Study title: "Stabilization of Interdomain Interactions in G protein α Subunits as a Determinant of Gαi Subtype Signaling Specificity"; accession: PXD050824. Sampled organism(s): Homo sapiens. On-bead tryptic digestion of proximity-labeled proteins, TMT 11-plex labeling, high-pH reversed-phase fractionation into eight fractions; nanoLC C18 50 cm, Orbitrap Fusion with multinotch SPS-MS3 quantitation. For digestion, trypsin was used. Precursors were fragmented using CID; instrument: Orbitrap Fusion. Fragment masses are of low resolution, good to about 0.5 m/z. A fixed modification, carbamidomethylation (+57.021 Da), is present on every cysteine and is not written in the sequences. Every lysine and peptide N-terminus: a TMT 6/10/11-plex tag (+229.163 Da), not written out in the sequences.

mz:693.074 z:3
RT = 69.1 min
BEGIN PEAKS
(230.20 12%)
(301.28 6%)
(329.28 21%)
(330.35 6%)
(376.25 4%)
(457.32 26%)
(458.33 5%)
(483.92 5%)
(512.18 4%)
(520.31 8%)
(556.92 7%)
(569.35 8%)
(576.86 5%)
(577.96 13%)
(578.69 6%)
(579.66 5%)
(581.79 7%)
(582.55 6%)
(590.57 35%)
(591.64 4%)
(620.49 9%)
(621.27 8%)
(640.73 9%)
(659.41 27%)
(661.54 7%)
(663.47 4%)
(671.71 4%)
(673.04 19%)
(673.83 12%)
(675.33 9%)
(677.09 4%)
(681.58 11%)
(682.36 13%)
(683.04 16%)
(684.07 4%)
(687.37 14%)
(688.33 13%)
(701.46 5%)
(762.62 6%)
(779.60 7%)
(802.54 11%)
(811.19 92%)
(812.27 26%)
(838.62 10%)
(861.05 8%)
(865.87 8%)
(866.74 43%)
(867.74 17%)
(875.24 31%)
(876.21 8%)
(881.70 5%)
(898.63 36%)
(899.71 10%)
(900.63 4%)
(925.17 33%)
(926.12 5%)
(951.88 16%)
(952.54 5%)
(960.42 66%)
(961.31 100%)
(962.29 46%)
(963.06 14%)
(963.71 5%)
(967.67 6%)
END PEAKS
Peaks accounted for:
y1 +K 376.25
y3 +SG 520.31
y7 898.63
y10(2+) +QGR 620.49
y12(2+) +FH 762.62
y13(2+) +P 811.19
y14(2+) +Q 875.24
b1 +V 329.28
b2 +Q 457.32
b4 +PF 701.46
b5 +H 838.62
b6(2+) +Q 483.92
b8(2+) +GR 590.57
b12(2+) 779.60
a1 301.28
precursor-18(3+) 687.37
b2 13C 458.33
y7 13C 899.71
Candidates, best first:
1) VQPFHQGRPLPASGK [99%]
Modifications: only the fixed ones | Elemental formula: C89[13C]8H155N25[15N]2O23 | Explained intensity: 33% | Protein match: Actin-like protein 8 (ACTL8, Q9H568) | Residues: 157-171 | Species: Homo sapiens | Precursor neutral mass: 2076.200 Da